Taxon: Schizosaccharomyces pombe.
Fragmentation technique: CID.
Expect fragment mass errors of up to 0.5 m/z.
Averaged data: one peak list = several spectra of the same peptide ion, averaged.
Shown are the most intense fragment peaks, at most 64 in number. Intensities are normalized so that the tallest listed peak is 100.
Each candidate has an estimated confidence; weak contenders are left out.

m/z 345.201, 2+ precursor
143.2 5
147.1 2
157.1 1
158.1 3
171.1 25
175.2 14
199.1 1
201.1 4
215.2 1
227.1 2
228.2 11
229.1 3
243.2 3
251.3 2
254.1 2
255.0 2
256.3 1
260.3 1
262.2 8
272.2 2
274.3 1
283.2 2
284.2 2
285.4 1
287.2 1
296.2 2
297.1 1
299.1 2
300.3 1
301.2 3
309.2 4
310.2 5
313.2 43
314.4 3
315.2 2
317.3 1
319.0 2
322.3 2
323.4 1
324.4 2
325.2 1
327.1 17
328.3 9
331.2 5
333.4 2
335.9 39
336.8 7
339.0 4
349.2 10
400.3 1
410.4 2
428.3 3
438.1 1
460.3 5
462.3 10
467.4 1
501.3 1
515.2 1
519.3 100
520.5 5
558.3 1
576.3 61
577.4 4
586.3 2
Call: LGGLSSR (confident, 99%)
Mods: none | Calculated mass: 688.3868 Da | Share of listed intensity explained: 64% | Protein match: ATPase get3 (get3, Q9P7F8) | Position in protein: 171-177 | Taxon: Schizosaccharomyces pombe | Order taken from the database: none
Peak labels: y(5) (519.3), y(6) (576.3), prec-H2O^2 (335.9), b(2) (171.1), y(1) (175.2), b(3) (228.2), y(4) (462.3), y(3) (349.2), y(2) (262.2), a(2) (143.2), y(3)-H2O (331.2), y(6) iso1 (577.4), b(5) (428.3), y(1)-NH3 (158.1)